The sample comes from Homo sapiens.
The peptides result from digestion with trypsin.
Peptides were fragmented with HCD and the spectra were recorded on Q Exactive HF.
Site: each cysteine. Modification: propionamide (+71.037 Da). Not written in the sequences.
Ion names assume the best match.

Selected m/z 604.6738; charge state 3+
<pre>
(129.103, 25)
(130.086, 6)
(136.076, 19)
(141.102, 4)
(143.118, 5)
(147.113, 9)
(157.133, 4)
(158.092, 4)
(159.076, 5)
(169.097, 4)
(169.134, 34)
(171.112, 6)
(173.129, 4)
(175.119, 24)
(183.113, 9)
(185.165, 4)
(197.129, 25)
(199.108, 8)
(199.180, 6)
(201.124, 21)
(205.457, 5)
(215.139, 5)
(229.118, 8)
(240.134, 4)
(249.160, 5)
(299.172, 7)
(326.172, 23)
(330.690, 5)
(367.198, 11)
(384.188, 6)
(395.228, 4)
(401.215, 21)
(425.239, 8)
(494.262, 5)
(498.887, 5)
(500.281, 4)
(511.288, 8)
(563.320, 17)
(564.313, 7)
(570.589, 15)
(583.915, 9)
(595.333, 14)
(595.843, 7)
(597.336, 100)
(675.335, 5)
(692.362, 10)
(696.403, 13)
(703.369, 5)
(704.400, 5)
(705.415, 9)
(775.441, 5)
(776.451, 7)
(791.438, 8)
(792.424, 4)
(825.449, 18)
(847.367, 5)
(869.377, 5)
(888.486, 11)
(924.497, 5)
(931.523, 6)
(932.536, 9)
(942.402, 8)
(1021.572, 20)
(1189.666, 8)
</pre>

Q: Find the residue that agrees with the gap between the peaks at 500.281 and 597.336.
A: Difference 97.055, in line with proline (P) (residue mass 97.053).

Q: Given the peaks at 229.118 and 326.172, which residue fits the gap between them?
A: Observed 97.054, residue mass 97.053, matched to proline (P).

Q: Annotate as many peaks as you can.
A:
| m/z | ion |
|---|---|
| 175.119 | y1 +R |
| 401.215 | y3 +PE |
| 500.281 | y4 +V |
| 597.336 | y5 +P |
| 299.172 | y5++ |
| 696.403 | y6 +V |
| 825.449 | y7 +E |
| 1021.572 | y9 +PV |
| 511.288 | y9++ |
| 1189.666 | y11 +PA |
| 595.333 | y11++ |
| 229.118 | b2 +EV |
| 326.172 | b3 +P |
| 425.239 | b4 +V |
| 791.438 | b8 |
| 888.486 | b9 +P |
| 158.092 | y1-NH3 |
| 384.188 | y3-NH3 |
| 201.124 | a2 |
| 141.102 | PA-CO internal |
| 169.097 | PA internal |
| 169.134 | VP-CO internal |
| 171.112 | PT-CO internal |
| 197.129 | VP internal |
| 199.108 | PT internal |
| 367.198 | PTPA internal |
| 395.228 | PVPT internal |
| 494.262 | PAPVE internal |
| 563.320 | PVPTPA internal |

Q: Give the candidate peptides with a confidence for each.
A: EVPVPTPAPVEVPVPER (confidence 0.99)

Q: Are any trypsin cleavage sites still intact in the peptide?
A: Missed cleavages: none.

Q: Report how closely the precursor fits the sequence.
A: +9.2 ppm, based on a calculated m/z of 604.6682.